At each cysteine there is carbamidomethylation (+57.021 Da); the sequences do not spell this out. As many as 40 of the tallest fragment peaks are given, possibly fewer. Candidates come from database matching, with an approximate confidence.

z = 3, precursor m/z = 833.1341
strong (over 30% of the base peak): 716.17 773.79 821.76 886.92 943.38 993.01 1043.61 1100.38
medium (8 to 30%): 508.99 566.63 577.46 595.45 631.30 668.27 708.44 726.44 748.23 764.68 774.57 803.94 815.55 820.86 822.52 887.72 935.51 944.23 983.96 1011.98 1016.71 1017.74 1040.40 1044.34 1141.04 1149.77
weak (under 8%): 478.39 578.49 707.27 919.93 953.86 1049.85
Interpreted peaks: 668.27 is y6 | 1016.71 is y9 +PHN | 508.99 is y9 2+ | 631.30 is y11 2+ +ED | 716.17 is y13 2+ +GL | 773.79 is y14 2+ +D | 886.92 is y16 2+ +IL | 943.38 is y17 2+ +L | 993.01 is y18 2+ +V | 726.44 is b7 | 1044.34 is b20 2+ | 595.45 is b6-H2O | 708.44 is b7-H2O | 1017.74 is y9 isotope
Best hit: EGLLTVLILDGLEDPHNLGSILR(+10.01) - confident, 99%
Mass error: -0.9 ppm
Matched intensity: 51%
Bonds covered: 9 of 22
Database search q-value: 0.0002
Protein match: Putative TrmH family tRNA/rRNA methyltransferase (NWMN_0494, Q9AGT0)
Protein positions: 92-114
Residues the ladder does not order: E1-T5, G11-L12, E13-D14, P15-N17, L18-S20, I21-R23

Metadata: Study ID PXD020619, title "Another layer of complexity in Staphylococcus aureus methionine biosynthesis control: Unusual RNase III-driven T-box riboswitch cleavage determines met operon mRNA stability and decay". Sample source (organism): Staphylococcus aureus subsp. aureus str. Newman. Recorded for this sample: strain: Newman; material: cells; medium: chemically defined medium without methionine; treatment: methionine addition after methionine deprivation; dose: 10 mM methionine. Proteins were cut into peptides with trypsin. Fragment tolerance: 0.5 m/z.